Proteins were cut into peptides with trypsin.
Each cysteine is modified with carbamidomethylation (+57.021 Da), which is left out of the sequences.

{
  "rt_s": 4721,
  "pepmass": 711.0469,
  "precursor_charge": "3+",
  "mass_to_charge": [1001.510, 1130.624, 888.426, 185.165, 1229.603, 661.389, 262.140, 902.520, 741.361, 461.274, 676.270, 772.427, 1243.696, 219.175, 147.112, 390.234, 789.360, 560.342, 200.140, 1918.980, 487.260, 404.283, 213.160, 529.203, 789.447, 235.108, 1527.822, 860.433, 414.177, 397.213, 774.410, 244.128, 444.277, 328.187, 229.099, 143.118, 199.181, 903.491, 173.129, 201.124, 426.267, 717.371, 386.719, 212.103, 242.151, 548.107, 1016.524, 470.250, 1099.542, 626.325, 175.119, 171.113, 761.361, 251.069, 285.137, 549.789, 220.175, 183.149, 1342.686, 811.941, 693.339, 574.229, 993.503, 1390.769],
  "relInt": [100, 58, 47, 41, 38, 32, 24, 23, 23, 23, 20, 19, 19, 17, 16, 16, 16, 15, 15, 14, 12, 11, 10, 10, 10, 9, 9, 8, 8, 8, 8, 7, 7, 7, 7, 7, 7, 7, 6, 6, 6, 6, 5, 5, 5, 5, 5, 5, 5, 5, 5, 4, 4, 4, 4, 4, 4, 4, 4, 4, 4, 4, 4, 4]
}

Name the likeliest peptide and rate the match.
VLDFEHFLPMLQTVAKN(deam)K
ID confidence: fairly confident, 95%

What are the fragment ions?
143.118 -> VA-28 internal; 147.112 -> y1; 171.113 -> VA internal; 173.129 -> TV-28 internal; 185.165 -> a2; 200.140 -> AK internal; 201.124 -> TV internal; 213.160 -> b2; 229.099 -> PM internal; 242.151 -> LQ internal; 244.128 -> y2-18; 262.140 -> y2; 285.137 -> HF internal; 328.187 -> b3; 386.719 -> y7-17^2; 390.234 -> y3; 414.177 -> FEH internal; 461.274 -> y4; 529.203 -> DFEH internal; 549.789 -> b9^2; 560.342 -> y5; 661.389 -> y6; 741.361 -> b6; 772.427 -> y7-17; 789.447 -> y7; 860.433 -> a7; 888.426 -> b7; 902.520 -> y8; 1001.510 -> b8; 1016.524 -> y17^2; 1130.624 -> y10; 1229.603 -> b10; 1243.696 -> y11; 1342.686 -> b11; 1390.769 -> y12; 1527.822 -> y13; 1918.980 -> y16

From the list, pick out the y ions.
y1, y2, y3, y4, y5, y6, y7, y8, y10, y11, y12, y13, y16 and y17.

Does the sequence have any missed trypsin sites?
Count: 1. Location: after K16.

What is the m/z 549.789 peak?
The peak at m/z 549.789 is b9^2: the first 9 residues (VLDFEHFLP), charge 2+.

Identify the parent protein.
Myosin light polypeptide 6 (MYL6, P60660), residues 64 to 81.